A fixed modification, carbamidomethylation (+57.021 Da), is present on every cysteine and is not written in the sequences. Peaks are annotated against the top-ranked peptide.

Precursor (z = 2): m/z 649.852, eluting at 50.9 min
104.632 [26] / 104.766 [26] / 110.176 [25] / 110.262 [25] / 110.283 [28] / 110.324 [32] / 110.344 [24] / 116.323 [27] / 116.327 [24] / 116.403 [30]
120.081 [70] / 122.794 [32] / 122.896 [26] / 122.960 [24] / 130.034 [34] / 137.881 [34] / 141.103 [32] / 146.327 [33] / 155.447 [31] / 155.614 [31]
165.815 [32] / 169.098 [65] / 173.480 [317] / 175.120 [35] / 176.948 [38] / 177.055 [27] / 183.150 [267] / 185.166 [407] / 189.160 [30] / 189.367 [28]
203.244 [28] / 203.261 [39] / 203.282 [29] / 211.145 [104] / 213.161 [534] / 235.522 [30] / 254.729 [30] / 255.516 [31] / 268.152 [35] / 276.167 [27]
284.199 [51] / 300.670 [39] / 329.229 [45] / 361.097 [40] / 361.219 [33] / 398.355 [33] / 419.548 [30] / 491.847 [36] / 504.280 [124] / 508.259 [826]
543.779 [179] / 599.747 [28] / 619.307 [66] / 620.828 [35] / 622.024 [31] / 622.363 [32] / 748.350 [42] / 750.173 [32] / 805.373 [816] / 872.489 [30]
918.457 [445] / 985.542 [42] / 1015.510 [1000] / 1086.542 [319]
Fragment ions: 175.120 [y1 +R], 504.280 [y4 +ESI], 619.307 [y5 +D], 748.350 [y6 +E], 805.373 [y7 +G], 918.457 [y8 +L], 1015.510 [y9 +P], 508.259 [y9++], 1086.542 [y10 +A], 543.779 [y10++], 213.161 [b2 +VL], 284.199 [b3 +A], 185.166 [a2], 141.103 [AP-CO internal], 169.098 [AP internal], 183.150 [PL-CO internal], 211.145 [PL internal]
Match: VLAPLGEDESIR
Reliability: 0.99
Not ruled out: none found
Modified residues: none
Theoretical neutral mass: 1297.6878 Da
Organism: Nitratidesulfovibrio vulgaris
Measured neutral mass: 1297.689 Da
Residues whose order the peaks leave open: V1-L2, E9-I11

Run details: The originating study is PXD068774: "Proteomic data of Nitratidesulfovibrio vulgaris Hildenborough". The biological source of the sample is Nitratidesulfovibrio vulgaris str. Hildenborough. Cell pellets freeze-thaw lysed, deoxycholate, DTT/IAA, in-solution trypsin digestion, BSA spike, C18 ziptip desalting; nanoLC C18 120-min gradient, Orbitrap Fusion positive mode, CID MS2 in ion trap, label-free. The sample: strain: Hildenborough DSM 644; material: whole cell pellet; treatment: no sulfamethoxazole; dose: 0 µM; medium: hydrogen, acetate, sulfate; time: day 31, late stationary phase; extract: tryptic digest of crude extract. Enzyme: trypsin. Run on Orbitrap Fusion, fragmented with HCD.